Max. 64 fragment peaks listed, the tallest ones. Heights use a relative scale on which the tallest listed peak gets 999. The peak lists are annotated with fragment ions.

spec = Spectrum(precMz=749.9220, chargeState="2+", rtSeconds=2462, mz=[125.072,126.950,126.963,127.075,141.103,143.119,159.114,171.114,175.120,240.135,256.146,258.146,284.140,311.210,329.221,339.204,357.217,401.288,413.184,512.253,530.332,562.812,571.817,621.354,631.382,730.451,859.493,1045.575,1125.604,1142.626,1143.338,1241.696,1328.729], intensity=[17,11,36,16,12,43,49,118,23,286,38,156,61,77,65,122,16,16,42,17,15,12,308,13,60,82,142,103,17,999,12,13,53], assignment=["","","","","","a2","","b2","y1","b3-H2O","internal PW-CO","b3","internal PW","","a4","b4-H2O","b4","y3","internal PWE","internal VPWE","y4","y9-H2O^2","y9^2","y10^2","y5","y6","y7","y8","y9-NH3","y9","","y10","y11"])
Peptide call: VASVPWEVTELLR 99%
Modified residues: none
Formula: C69H111N17O20
Precursor error: +6.9 ppm
Bonds covered: 10 of 12
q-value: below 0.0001
Source protein: Succinate--CoA ligase [ADP-forming] subunit alpha (sucD, A0A8S0VX09)
Position in protein: 272-284
Precursor neutral mass: 1497.829 Da
Order not shown by the fragments: V1-A2

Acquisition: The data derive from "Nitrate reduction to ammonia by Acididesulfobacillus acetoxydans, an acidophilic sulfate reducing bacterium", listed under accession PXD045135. The biological source of the sample is Acididesulfobacillus acetoxydans. Recorded for this sample: strain: DSM 29876; material: cells; medium: anoxic basal medium with glycerol and yeast extract; time: mid-exponential phase; treatment: nitrate as electron acceptor (20 mM nitrate). Protease for the digest: trypsin. Instrument and fragmentation method: Orbitrap Exploris 480, HCD.